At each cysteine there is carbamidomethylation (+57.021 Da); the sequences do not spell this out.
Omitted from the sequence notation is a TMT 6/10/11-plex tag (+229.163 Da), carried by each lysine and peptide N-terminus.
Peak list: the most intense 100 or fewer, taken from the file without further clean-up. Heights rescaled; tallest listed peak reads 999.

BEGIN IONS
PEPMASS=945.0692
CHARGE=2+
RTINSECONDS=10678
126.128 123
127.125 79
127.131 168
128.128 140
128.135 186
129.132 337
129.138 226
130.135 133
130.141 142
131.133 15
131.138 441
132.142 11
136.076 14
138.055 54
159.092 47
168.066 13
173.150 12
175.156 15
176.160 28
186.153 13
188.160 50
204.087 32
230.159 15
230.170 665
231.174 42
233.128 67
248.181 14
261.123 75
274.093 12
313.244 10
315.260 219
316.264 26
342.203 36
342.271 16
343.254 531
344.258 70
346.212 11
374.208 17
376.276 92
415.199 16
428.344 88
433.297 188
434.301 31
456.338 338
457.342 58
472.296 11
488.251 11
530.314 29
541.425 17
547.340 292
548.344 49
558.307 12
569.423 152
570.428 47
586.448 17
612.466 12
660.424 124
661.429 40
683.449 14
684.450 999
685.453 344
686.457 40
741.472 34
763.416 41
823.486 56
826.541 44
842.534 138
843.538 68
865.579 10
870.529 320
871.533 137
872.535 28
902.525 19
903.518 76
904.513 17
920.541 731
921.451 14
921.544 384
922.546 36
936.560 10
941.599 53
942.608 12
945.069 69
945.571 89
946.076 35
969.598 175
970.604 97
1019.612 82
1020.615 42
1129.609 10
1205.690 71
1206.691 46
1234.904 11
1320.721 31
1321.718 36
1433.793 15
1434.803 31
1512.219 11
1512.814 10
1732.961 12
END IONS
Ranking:
  LILDWVPYINGK 0.99
Modified residues: only the fixed ones | Formula: C86[13C]8H147N17[15N]2O21 | Precursor mass error: +0.6 ppm | Matched intensity: 94% | Bond coverage: 11 of 11 | Species: Homo sapiens | Measured neutral mass: 1888.124 Da | Order not fixed by the main ion series: none
Fragment matches: 376.276 [y1]; 433.297 [y2]; 547.340 [y3]; 660.424 [y4]; 823.486 [y5]; 920.541 [y6]; 1019.612 [y7]; 1205.690 [y8]; 1320.721 [y9]; 1433.793 [y10]; 343.254 [b1]; 456.338 [b2]; 569.423 [b3]; 684.450 [b4]; 870.529 [b5]; 969.598 [b6]; 530.314 [y3-NH3]; 903.518 [y6-NH3]; 315.260 [a1]; 428.344 [a2]; 541.425 [a3]; 842.534 [a5]; 941.599 [a6]; 936.560 [precursor-NH3²⁺]; 945.069 [precursor²⁺]; 233.128 [int(PY-CO)]; 261.123 [int(PY)]; 342.203 [int(ILD)]; 374.208 [int(PYI)]; 415.199 [int(LDW)]; 488.251 [int(PYIN)]; 136.076 [immonium Y]; 159.092 [immonium W]; 230.170 [intact tag]; 126.128 [reporter ion]; 127.125 [reporter ion]; 127.131 [reporter ion]; 128.128 [reporter ion]; 128.135 [reporter ion]; 129.132 [reporter ion]; 129.138 [reporter ion]; 130.135 [reporter ion]; 130.141 [reporter ion]; 131.133 [reporter ion]; 131.138 [reporter ion]; 132.142 [reporter ion isotope]; 231.174 [intact tag isotope]; 316.264 [a1 isotope]; 344.258 [b1 isotope]; 434.301 [y2 isotope]; 457.342 [b2 isotope]; 548.344 [y3 isotope]; 570.428 [b3 isotope]; 661.429 [y4 isotope]; 685.453 [b4 isotope]; 686.457 [b4 2nd isotope]; 843.538 [a5 isotope]; 871.533 [b5 isotope]; 872.535 [b5 2nd isotope]; 904.513 [y6-NH3 isotope]; 921.544 [y6 isotope]; 922.546 [y6 2nd isotope]; 942.608 [a6 isotope]; 945.571 [precursor²⁺ isotope]; 946.076 [precursor²⁺ 2nd isotope]; 970.604 [b6 isotope]; 1020.615 [y7 isotope]; 1206.691 [y8 isotope]; 1321.718 [y9 isotope]

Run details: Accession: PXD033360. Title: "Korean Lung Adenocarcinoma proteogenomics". The sample was taken from Homo sapiens. Sample conditions: material: lung tissue; clinical group: never-smoker lung adenocarcinoma without EGFR or ALK alteration; extract: tryptic peptides, high-pH reversed-phase fraction, global proteome; fraction: 6. Digestion was done with trypsin. MS instrument: Q Exactive | fragmentation: HCD.